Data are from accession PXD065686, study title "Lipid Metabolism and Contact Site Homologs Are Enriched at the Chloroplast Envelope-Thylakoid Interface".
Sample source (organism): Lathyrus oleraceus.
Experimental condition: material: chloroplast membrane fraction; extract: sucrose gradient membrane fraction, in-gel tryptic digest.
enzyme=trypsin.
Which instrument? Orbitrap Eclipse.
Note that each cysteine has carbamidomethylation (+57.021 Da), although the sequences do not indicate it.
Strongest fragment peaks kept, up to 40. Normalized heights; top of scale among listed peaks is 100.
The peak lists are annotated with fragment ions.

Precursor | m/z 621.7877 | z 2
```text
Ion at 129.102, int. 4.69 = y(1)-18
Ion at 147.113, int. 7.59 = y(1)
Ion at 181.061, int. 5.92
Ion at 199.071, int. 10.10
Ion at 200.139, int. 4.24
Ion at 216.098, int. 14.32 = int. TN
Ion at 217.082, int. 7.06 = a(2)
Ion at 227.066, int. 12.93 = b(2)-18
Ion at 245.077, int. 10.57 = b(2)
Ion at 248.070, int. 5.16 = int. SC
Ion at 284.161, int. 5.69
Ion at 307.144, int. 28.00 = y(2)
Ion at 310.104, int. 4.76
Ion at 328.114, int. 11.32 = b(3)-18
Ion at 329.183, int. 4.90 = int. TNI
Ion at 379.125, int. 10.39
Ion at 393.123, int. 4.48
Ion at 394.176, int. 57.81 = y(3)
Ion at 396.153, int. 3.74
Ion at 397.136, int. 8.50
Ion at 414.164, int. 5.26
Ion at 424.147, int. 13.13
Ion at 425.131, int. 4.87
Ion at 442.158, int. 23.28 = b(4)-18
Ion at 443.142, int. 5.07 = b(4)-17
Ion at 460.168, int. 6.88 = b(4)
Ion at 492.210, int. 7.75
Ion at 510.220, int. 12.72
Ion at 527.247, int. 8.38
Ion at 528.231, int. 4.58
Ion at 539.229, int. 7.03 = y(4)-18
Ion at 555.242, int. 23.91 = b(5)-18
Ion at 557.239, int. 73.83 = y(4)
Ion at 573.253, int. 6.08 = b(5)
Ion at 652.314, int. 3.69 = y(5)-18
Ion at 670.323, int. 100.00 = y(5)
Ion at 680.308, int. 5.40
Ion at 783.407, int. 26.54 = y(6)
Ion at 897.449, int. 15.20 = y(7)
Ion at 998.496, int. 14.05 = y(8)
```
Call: EDTNILYSCK (prob. 0.99)
Modifications: only the fixed ones | Chemical formula: C52H83N13O20S | Error: +0.8 ppm | Matched intensity: 80% | Bonds covered: 8 of 9 | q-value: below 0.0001 | Protein match: Chaperone protein dnaJ A6 (KIW84_052724, A0A9D4WQT0) | Species: Pisum sativum | Observed mass: 1241.561 Da | Order not shown by the fragments: E1-D2